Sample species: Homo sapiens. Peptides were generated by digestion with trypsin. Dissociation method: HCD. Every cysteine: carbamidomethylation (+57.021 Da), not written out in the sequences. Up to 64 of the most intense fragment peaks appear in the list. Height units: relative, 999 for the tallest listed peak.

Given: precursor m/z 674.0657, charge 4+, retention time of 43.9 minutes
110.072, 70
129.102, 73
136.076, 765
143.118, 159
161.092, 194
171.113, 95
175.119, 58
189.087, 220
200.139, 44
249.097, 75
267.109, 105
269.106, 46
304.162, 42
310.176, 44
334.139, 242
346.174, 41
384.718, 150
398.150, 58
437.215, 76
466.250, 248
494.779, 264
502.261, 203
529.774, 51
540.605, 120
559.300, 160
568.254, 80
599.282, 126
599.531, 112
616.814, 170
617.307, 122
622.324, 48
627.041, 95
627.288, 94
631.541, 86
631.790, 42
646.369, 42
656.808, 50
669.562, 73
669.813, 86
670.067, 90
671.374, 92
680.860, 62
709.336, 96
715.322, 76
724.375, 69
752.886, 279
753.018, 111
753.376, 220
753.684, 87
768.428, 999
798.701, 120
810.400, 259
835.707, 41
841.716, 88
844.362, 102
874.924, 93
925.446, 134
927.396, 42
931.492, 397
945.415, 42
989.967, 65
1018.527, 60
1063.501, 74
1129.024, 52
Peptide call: AVEHMFETEDGSKDEWRGMVLAR - 99%
Chemical formula: C115H177N33O38S2
Precursor error: -1.4 ppm
Intensity explained: 48%
Bonds covered: 16 of 22
Protein: Spindlin-1 (SPIN1, Q9Y657)
Protein positions: 136-158
Protein's organism: Homo sapiens
Order not shown by the fragments: A1-V2, W16-R17, G18-A22
Marked peaks:
110.072, 70 (immonium H)
129.102, 73 (unassigned)
136.076, 765 (unassigned)
143.118, 159 (a2)
161.092, 194 (unassigned)
171.113, 95 (b2)
175.119, 58 (y1)
189.087, 220 (unassigned)
200.139, 44 (unassigned)
249.097, 75 (EH-H2O internal)
267.109, 105 (EH internal)
269.106, 46 (HM internal)
304.162, 42 (unassigned)
310.176, 44 (unassigned)
334.139, 242 (unassigned)
346.174, 41 (unassigned)
384.718, 150 (unassigned)
398.150, 58 (EHM internal)
437.215, 76 (b4)
466.250, 248 (unassigned)
494.779, 264 (y8²⁺)
502.261, 203 (y13³⁺)
529.774, 51 (unassigned)
540.605, 120 (y14³⁺)
559.300, 160 (y9²⁺)
568.254, 80 (b5)
599.282, 126 (y20⁴⁺)
599.531, 112 (y20⁴⁺+i)
616.814, 170 (y10²⁺)
617.307, 122 (unassigned)
622.324, 48 (unassigned)
627.041, 95 (unassigned)
627.288, 94 (unassigned)
631.541, 86 (y21⁴⁺)
631.790, 42 (y21⁴⁺+i)
646.369, 42 (y6)
656.808, 50 (unassigned)
669.562, 73 (parent-H2O⁴⁺)
669.813, 86 (parent-NH3⁴⁺)
670.067, 90 (parent-NH3⁴⁺+i)
671.374, 92 (unassigned)
680.860, 62 (y11²⁺)
709.336, 96 (y18³⁺)
715.322, 76 (b6)
724.375, 69 (y12²⁺)
752.886, 279 (y13²⁺)
753.018, 111 (y19³⁺)
753.376, 220 (unassigned)
753.684, 87 (unassigned)
768.428, 999 (unassigned)
798.701, 120 (y20³⁺)
810.400, 259 (y14²⁺)
835.707, 41 (unassigned)
841.716, 88 (y21³⁺)
844.362, 102 (b7)
874.924, 93 (y15²⁺)
925.446, 134 (y16²⁺)
927.396, 42 (b8-H2O)
931.492, 397 (unassigned)
945.415, 42 (b8)
989.967, 65 (y17²⁺)
1018.527, 60 (unassigned)
1063.501, 74 (y18²⁺)
1129.024, 52 (y19²⁺)